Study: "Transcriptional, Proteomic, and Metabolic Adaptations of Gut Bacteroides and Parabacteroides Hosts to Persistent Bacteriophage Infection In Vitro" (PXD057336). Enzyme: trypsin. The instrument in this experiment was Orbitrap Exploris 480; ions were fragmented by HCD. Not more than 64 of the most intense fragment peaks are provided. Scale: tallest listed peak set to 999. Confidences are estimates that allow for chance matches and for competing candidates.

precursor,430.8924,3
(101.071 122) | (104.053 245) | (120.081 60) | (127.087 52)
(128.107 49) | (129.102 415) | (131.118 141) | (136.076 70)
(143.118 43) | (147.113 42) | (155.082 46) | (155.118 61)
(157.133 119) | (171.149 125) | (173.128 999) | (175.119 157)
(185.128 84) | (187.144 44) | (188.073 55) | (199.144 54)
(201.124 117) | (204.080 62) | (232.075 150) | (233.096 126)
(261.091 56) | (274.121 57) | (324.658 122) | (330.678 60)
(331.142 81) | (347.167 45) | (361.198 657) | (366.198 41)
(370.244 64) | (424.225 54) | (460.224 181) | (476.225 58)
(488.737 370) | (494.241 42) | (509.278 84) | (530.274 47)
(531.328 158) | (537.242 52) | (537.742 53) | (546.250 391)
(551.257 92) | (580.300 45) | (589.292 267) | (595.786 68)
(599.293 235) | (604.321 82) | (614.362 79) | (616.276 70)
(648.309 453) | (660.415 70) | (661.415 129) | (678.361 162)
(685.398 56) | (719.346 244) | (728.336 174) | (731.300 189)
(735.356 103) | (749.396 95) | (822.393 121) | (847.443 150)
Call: IC[Carbamidomethyl]AVKAPGFGDR, high
Modifications: carbamidomethylation on C2
Formula: C56H91N17O16S
Backbone bonds with an ion: 8 of 11
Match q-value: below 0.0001
Observed mass: 1289.655 Da
Fragment ions: 648.309 is y6, 589.292 is y11²⁺, 719.346 is y7, 175.119 is y1, 847.443 is y8, 324.658 is y6²⁺, 551.257 is y5, 509.278 is y10²⁺, 331.142 is int C[Carbamidomethyl]AV, 370.244 is int AVKA, 120.081 is immonium F, 476.225 is y4-H2O, 274.121 is b2, 424.225 is y8²⁺, 347.167 is y3